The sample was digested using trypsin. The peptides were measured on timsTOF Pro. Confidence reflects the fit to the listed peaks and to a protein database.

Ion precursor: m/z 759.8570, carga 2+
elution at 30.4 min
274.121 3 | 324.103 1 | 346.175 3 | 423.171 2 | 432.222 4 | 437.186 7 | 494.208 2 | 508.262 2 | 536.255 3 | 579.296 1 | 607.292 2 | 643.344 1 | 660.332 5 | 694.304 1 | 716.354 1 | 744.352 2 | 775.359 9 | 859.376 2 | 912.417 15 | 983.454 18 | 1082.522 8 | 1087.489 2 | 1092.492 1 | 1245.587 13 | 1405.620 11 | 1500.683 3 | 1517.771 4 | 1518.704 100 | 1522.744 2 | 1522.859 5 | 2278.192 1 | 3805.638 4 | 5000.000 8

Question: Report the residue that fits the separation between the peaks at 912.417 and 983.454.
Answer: They sit 71.037 apart, and that matches alanine (A) (residue mass 71.037).

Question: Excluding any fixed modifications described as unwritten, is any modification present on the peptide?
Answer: Yes, it carries carbamidomethylation on C2.

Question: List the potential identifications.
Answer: LC(cam)YVAHDLDQER
Estimated probability: 99%

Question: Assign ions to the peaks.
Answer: 274.12 [b2]; 324.10 [internal-C(cam)Y]; 423.17 [internal-C(cam)YV]; 432.22 [y3]; 437.19 [b3]; 494.21 [internal-C(cam)YVA]; 508.26 [a4]; 536.26 [b4]; 579.30 [a5]; 607.29 [b5]; 660.33 [y5]; 694.30 [y11-H2O++]; 716.35 [a6]; 744.35 [b6]; 775.36 [y6]; 859.38 [b7]; 912.42 [y7]; 983.45 [y8]; 1082.52 [y9]; 1087.49 [b9]; 1245.59 [y10]; 1405.62 [y11]; 1518.70 [p]

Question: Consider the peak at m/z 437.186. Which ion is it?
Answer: It is b3 at m/z 437.186: the first 3 residues (LCY), charge 1+.

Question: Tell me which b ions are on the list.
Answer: b2, b3, b4, b5, b6, b7 and b9.